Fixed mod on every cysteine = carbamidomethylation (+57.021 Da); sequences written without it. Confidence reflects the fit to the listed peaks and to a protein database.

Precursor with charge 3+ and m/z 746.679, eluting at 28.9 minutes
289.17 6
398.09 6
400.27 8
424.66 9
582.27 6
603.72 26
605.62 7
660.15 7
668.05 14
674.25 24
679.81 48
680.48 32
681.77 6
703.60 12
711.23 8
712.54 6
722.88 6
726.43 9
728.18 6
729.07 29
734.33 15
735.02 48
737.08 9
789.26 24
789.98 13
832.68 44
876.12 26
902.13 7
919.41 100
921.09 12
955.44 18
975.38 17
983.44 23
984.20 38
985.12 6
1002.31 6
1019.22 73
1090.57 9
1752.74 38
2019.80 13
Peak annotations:
289.17  y3
424.66  y9^2+
1090.57  y12
660.15  y14^2+
703.60  y15^2+
789.26  y17^2+
832.68  y18^2+
876.12  y19^2+
955.44  y21^2+
984.20  y22^2+
1019.22  y23^2+
680.48  y23^3+
400.27  b5
2019.80  y23-H2O
674.25  y23-H2O^3+
603.72  y13^2+ or b14^2+
Putative IDs:
1. AEAGASSSATSIN[Deamidated]GSVNKGGSN[Deamidated]GGR 0.70
2. AEAGASSSATSINGSVN[Deamidated]KGGSN[Deamidated]GGR 0.10
3. AEAGASSSATSIN[Deamidated]GSVN[Deamidated]KGGSNGGR 0.05
Source protein: Uncharacterized protein (NPIL_72661, A0A8X6MMH5)
Location: 519-543
Measured neutral mass: 2237.015 Da

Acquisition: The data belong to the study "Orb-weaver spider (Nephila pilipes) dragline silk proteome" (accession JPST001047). This sample is of Nephila pilipes origin. Conditions of this sample: material: dragline silk. The proteins had been digested by trypsin. Measurements were performed with LTQ Orbitrap as the instrument. Fragment tolerance: 0.5 m/z.